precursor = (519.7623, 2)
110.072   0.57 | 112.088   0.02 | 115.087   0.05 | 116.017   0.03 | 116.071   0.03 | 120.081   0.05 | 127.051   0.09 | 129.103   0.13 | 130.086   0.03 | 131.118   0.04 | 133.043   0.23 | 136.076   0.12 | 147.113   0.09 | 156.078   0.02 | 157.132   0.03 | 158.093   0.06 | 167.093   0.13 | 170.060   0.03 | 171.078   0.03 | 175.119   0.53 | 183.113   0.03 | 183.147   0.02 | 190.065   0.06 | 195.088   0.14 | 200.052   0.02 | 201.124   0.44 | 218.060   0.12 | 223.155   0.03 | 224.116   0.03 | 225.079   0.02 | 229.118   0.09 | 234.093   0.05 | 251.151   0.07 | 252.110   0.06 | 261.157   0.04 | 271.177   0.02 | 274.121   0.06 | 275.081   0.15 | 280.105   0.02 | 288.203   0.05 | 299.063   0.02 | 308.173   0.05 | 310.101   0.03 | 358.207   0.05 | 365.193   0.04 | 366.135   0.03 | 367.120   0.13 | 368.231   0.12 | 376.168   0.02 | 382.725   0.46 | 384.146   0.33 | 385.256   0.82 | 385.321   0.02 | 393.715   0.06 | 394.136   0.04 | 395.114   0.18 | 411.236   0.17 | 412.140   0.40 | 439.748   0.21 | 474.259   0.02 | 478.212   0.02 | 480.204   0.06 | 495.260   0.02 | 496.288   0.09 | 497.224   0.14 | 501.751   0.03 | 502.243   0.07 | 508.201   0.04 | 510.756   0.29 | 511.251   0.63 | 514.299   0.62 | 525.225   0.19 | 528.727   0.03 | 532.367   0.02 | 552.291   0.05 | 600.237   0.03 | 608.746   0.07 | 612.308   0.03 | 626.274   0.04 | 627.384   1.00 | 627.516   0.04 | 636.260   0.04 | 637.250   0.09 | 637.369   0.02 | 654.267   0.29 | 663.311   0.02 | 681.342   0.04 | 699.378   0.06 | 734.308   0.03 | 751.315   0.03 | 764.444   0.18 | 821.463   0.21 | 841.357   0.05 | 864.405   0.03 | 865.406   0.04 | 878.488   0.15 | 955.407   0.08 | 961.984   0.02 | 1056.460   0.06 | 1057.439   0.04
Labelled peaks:
175.119 → y1 +R
288.203 → y2 +L
385.256 → y3 +P
514.299 → y4 +E
627.384 → y5 +L
764.444 → y6 +H
382.725 → y6²⁺
821.463 → y7 +G
411.236 → y7²⁺
878.488 → y8 +G
439.748 → y8²⁺
218.060 → b2 +C(+57.02)G
275.081 → b3 +G
412.140 → b4 +H
525.225 → b5 +L
654.267 → b6 +E
751.315 → b7 +P
376.168 → b7²⁺
864.405 → b8 +L
158.093 → y1-NH3
271.177 → y2-NH3
368.231 → y3-NH3
496.288 → y4-H2O
200.052 → b2-H2O
636.260 → b6-H2O
133.043 → a1
190.065 → a2
384.146 → a4
626.274 → a6
510.756 → precursor-H2O²⁺
511.251 → precursor-NH3²⁺
167.093 → int. GH-CO
195.088 → int. GH
223.155 → int. HL-CO
251.151 → int. HL
252.110 → int. GGH
308.173 → int. GHL
365.193 → int. GGHL
110.072 → Imm-H
112.088 → Imm-R-NH3
Best match: C(+57.02)GGHLEPLR (confidence 0.99)
Modified residues: carbamidomethylation on C1
Elemental formula: C43H71N15O13S
Precursor error: +2.3 ppm
Matched intensity: 72%
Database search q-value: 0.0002

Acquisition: Experimental condition: organism: Plasmodium falciparum; strain: NF54; extract: streptavidin pull-down of biotinylated proteins; method: nanoLC-MS/MS Orbitrap Exploris 480 DDA positive mode. Digestion of the proteins employed trypsin. The experiment used HCD for fragmentation.